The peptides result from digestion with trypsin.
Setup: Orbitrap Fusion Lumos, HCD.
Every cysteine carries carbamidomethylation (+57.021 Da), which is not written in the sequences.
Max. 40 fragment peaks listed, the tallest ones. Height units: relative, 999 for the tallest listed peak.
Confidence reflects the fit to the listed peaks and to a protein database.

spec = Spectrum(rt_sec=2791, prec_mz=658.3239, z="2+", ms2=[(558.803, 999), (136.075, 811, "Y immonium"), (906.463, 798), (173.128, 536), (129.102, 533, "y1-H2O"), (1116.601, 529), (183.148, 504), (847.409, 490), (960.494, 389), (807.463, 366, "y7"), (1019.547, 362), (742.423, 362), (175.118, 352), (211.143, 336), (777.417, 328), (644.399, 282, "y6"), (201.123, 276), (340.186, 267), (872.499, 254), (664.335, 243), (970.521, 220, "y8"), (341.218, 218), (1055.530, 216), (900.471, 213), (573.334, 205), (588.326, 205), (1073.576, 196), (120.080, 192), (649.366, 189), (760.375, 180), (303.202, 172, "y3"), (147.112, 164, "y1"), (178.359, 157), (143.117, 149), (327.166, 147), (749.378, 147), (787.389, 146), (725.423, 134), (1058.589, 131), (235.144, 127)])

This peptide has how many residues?
11 residues.

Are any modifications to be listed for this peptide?
No reportable modification.

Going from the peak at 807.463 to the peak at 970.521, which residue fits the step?
The residue mass of tyrosine (Y) is 163.063, which matches the gap of 163.058.

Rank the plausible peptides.
* ESEYYDILGVK [99%]
Likely co-fragmented peptide: SKDIEDVLILSGDHLYR/3 at m/z 658.35, with y1 175.118, y4 588.326, y6 760.375, y7 847.409, b8 900.471, y8 960.494, y9 1073.576